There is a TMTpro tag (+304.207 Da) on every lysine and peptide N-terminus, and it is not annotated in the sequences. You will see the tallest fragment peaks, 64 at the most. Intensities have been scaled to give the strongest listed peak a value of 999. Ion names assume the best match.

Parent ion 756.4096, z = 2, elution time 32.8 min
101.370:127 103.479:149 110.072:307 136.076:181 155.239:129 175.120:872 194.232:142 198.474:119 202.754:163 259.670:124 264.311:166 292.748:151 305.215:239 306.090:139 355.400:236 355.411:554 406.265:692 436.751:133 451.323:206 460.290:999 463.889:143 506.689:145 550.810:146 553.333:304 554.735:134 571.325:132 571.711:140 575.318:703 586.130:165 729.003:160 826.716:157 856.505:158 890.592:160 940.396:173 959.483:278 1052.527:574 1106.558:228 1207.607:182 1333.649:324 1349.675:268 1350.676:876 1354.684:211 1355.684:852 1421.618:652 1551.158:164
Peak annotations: 460.29 -> y(4), 175.12 -> y(1), 575.32 -> y(5), 406.27 -> b(1), 1052.53 -> b(7), 553.33 -> b(2), 959.48 -> y(9), 305.22 -> whole tag, 1106.56 -> y(10)
Proposed peptide: TFPSAEDVVSR - 0.98
Mods: only the fixed ones
Theoretical neutral mass: 1510.7952 Da
Precursor mass error: +6.2 ppm
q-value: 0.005
Organism: Mus musculus
Neutral mass: 1510.805 Da
Order not shown by the fragments: P3-E6, V8-S10

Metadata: Sample species: Mus musculus. Recorded for this sample: run type: fraction series; material: white adipose tissue; fraction: basic pH reverse phase fraction 26. The sample was digested using trypsin. Acquisition details: instrument Q Exactive HF, fragmentation HCD.